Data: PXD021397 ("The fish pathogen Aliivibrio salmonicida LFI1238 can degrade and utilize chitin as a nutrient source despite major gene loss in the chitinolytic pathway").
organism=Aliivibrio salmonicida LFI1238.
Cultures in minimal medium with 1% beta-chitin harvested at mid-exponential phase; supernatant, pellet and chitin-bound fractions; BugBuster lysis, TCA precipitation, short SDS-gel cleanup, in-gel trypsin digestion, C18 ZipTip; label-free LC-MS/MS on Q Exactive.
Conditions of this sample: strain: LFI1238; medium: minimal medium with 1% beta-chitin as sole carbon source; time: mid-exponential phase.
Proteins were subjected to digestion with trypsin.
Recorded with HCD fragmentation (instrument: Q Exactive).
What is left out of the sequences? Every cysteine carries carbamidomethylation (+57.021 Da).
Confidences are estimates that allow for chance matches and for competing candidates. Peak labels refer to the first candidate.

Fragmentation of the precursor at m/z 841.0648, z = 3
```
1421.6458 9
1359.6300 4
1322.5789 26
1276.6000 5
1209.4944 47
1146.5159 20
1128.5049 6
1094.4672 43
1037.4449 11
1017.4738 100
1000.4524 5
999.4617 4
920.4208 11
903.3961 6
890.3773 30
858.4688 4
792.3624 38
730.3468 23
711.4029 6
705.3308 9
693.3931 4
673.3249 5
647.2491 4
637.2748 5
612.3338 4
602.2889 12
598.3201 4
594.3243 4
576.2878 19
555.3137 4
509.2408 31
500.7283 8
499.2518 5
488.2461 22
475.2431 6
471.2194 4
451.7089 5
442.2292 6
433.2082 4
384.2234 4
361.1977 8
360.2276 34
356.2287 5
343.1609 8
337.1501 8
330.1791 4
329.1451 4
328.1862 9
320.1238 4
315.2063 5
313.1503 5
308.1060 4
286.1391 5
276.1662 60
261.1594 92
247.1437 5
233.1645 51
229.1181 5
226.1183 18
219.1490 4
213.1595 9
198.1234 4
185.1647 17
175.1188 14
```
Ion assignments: 175.1188 y1 | 361.1977 y2 | 475.2431 y3 | 576.2878 y4 | 705.3308 y5 | 792.3624 y6 | 920.4208 y7 | 1017.4738 y8 | 509.2408 y8++ | 1146.5159 y9 | 1359.6300 y12 | 213.1595 b2 | 328.1862 b3 | 442.2292 b5 | 555.3137 b6 | 612.3338 b7 | 711.4029 b8 | 858.4688 b9 | 1276.6000 b14 | 903.3961 y7-NH3 | 451.7089 y7-H2O++ | 999.4617 y8-H2O | 1000.4524 y8-NH3 | 500.7283 y8-NH3++ | 1128.5049 y9-H2O | 594.3243 b7-H2O | 693.3931 b8-H2O | 185.1647 a2 | 286.1391 int. LDG | 313.1503 int. PQS | 343.1609 int. LDGG
Possible identities:
1. VLDGGIGVFCGSGGVEPQSETNWR	0.99
Intensity explained: 40%
Bond coverage: 18 of 23
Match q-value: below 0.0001
Protein's organism: Aliivibrio salmonicida
Measured neutral mass: 2520.173 Da
Stretches of unproven order: V1-L2, C10-S12